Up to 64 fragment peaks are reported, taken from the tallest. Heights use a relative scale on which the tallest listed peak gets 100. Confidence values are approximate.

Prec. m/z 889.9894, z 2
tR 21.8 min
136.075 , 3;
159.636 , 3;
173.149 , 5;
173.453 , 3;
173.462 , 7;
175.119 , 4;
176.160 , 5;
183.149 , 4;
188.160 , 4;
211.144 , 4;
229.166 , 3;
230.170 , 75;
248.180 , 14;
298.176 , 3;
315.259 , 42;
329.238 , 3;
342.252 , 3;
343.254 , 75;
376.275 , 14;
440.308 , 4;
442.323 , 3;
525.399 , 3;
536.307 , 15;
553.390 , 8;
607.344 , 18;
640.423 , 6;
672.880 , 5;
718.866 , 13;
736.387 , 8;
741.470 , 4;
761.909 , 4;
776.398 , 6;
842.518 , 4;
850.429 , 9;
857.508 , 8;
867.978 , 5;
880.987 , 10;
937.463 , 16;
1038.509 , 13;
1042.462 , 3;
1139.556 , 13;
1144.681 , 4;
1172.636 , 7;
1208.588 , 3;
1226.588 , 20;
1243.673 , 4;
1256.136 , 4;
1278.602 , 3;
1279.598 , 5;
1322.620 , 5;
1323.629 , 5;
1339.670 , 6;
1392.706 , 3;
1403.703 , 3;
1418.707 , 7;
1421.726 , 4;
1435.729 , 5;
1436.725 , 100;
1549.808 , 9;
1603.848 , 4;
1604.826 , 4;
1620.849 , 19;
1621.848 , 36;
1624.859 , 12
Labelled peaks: 376.275 (y1) | 536.307 (y2) | 607.344 (y3) | 736.387 (y4) | 850.429 (y5) | 937.463 (y6) | 1038.509 (y7) | 1139.556 (y8) | 1226.588 (y9) | 1339.670 (y10) | 1436.725 (y11) | 718.866 (y11^2) | 343.254 (b1) | 440.308 (b2) | 553.390 (b3) | 640.423 (b4) | 741.470 (b5) | 842.518 (b6) | 1172.636 (b9) | 1243.673 (b10) | 1403.703 (b11) | 1208.588 (y9-H2O) | 1418.707 (y11-H2O) | 315.259 (a1) | 525.399 (a3) | 880.987 (precursor-H2O^2) | 183.149 (int(PL-CO)) | 211.144 (int(PL)) | 298.176 (int(PLS)) | 230.170 (cleaved tag)
Call: (+229.16)-LPLSTTSNEAC(+57.02)K(+229.16)
Confidence: confident, 99%
Formula: C70[13C]8H133N17[15N]2O25S; Intensity explained: 71%; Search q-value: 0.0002; Protein: Tetratricopeptide repeat protein 38 (TTC38, Q5R3I4); Position in protein: 18-29; Protein's organism: Homo sapiens

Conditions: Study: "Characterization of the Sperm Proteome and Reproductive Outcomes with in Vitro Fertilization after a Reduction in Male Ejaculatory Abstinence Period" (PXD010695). The sample was sourced from Homo sapiens. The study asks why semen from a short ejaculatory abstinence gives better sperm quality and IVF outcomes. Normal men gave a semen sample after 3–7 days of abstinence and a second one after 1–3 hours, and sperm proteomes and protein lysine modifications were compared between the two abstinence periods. Recorded for this sample: material: sperm from semen; clinical group: normal. Digest: trypsin. Spectra were acquired by HCD fragmentation; the instrument was Orbitrap Fusion.